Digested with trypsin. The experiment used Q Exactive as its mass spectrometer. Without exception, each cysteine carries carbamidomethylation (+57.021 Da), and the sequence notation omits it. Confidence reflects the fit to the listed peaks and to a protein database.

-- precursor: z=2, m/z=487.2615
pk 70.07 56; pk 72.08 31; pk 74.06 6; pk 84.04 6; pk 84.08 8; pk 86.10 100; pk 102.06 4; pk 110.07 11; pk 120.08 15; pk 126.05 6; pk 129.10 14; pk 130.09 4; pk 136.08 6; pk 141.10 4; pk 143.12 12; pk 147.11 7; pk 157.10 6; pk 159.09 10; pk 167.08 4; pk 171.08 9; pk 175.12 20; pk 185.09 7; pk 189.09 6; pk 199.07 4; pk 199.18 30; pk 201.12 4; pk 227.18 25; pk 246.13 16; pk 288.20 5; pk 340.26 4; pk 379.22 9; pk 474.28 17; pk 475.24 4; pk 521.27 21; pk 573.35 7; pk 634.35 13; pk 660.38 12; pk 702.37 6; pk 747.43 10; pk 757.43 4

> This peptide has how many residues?
8 residues.

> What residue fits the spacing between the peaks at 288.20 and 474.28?
It works out to 186.08, which fits tryptophan (W) (residue mass 186.08).

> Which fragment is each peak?
175.12 = y1; 288.20 = y2; 474.28 = y3; 573.35 = y4; 660.38 = y5; 757.43 = y6; 379.22 = y6^2+; 199.07 = b2-H2O; 102.06 = a1; 189.09 = a2; 157.10 = internal-SP-CO; 167.08 = internal-SP-H2O; 185.09 = internal-SP; 70.07 = immonium P; 72.08 = immonium V; 84.04 = immonium E-H2O; 86.10 = immonium L/I; 159.09 = immonium W

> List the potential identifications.
ESPSVWLR
ID confidence: 90%

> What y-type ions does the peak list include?
y1, y2, y3, y4, y5 and y6.

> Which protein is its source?
Phosphoribosylformylglycinamidine synthase (pfas, A0A8C4HLA2), residues 1193 to 1200.

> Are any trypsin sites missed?
Zero.

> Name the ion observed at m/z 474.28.
mz=474.28; ion=y3; description=the last 3 residues (WLR), charge 1+